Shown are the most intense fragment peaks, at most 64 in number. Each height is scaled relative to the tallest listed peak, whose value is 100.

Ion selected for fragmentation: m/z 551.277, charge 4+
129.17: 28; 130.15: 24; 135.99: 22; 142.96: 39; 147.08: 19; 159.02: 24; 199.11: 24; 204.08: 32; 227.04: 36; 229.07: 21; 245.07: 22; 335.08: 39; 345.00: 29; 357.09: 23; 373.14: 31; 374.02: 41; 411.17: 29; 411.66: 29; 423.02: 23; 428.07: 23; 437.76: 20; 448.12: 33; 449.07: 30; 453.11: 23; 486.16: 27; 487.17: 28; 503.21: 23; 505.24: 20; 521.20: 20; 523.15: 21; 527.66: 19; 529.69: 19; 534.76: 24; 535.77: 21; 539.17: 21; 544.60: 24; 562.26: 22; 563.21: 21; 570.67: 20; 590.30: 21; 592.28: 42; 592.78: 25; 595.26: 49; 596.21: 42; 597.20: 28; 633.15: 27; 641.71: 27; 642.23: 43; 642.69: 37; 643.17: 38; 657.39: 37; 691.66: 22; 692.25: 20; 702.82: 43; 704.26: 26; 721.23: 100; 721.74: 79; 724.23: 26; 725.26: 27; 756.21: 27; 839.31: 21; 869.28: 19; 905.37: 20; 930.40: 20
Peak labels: 147.08 y1, 204.08 y2, 335.08 y3, 448.12 y4, 595.26 y5, 724.23 y6, 411.17 y7++, 229.07 b2, 357.09 b3, 486.16 b4, 905.37 b8, 453.11 b8++, 534.76 b9++, 642.23 b11++, 135.99 imm(Y)
Proposed peptide: LDKEGPQHYVDVPEFLMGK, 99%
Mods: none; Elemental formula: C100H152N24O30S; Calculated mass: 2201.0827 Da; Taxon: Trichodesmium erythraeum

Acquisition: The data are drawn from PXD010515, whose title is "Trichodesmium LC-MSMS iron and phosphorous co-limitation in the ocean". Sample from Trichodesmium erythraeum IMS101. Experimental condition: strain: IMS101. Digestion of the proteins employed trypsin. Analysis was carried out on Orbitrap Fusion. Expect fragment mass errors of up to 0.5 m/z.